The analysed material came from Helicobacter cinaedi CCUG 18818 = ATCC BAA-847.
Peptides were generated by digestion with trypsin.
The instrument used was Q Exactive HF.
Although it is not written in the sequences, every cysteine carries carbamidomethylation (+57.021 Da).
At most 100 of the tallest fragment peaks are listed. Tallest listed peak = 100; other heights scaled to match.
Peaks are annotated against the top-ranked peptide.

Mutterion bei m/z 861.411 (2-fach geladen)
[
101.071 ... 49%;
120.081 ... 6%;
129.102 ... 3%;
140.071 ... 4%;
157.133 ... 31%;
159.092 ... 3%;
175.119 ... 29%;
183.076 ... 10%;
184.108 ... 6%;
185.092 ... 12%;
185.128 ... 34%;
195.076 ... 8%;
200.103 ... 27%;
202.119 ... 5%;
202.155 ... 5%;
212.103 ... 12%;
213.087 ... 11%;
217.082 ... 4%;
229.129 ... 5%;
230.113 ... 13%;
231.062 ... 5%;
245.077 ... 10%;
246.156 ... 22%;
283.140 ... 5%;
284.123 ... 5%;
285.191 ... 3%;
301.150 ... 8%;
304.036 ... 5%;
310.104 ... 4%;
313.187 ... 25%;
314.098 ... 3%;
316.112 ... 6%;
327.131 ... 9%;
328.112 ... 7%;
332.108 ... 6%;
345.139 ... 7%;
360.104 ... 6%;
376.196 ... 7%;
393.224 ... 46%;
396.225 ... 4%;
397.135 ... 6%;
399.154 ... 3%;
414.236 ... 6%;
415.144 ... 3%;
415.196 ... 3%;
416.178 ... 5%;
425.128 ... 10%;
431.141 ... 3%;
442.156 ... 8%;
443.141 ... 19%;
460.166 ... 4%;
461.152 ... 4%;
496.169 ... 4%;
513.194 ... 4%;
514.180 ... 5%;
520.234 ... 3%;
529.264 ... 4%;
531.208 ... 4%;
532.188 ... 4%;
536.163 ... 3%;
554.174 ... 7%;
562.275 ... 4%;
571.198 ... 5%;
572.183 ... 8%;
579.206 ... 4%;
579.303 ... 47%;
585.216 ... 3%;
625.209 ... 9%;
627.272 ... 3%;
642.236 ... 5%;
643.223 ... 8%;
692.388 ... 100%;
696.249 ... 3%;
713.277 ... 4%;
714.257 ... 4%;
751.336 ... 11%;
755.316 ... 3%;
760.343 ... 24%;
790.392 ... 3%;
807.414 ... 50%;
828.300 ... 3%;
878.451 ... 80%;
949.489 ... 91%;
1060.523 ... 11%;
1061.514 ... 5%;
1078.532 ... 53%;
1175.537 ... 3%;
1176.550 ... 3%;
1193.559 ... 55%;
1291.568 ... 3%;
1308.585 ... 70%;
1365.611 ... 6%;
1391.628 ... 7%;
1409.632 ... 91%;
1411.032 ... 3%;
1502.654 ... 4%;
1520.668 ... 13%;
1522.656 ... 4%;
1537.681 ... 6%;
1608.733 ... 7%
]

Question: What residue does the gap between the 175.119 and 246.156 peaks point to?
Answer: The match is alanine (A): gap 71.037, residue mass 71.037.

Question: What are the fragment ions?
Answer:
- y(1), 175.119
- y(2), 246.156
- y(3), 393.224
- y(4), 579.303
- y(5), 692.388
- y(6), 807.414
- y(7), 878.451
- y(8), 949.489
- y(9), 1078.532
- y(10), 1193.559
- y(11), 1308.585
- y(12), 1409.632
- y(13), 1537.681
- y(14), 1608.733
- b(2), 185.128
- b(3), 313.187
- b(4), 414.236
- b(5), 529.264
- y(2)-NH3, 229.129
- y(3)-NH3, 376.196
- y(4)-NH3, 562.275
- y(6)-NH3, 790.392
- y(9)-H2O, 1060.523
- y(9)-NH3, 1061.514
- y(10)-H2O, 1175.537
- y(11)-NH3, 1291.568
- y(12)-H2O, 1391.628
- y(13)-NH3, 1520.668
- y(13)-H2O++, 760.343
- b(4)-H2O, 396.225
- b(7)-H2O, 755.316
- a(2), 157.133
- a(3), 285.191
- AQ internal, 200.103
- QT-CO internal, 202.119
- QT-H2O internal, 212.103
- TD internal, 217.082
- QT internal, 230.113
- DD internal, 231.062
- DE internal, 245.077
- AQT-H2O internal, 283.140
- AQT internal, 301.150
- TDD-H2O internal, 314.098
- DEA internal, 316.112
- QTD-H2O internal, 327.131
- TDD internal, 332.108
- QTD internal, 345.139
- DDE internal, 360.104
- DLW internal, 415.196
- AQTD internal, 416.178
- DDEA internal, 431.141
- QTDD internal, 460.166
- TDDE internal, 461.152
- Imm-Q, 101.071
- Imm-F, 120.081
- Imm-W, 159.092
- y(10)-H2O isotope, 1176.550

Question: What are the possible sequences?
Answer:
1. IAQTDDEAADLWFAR (very strong)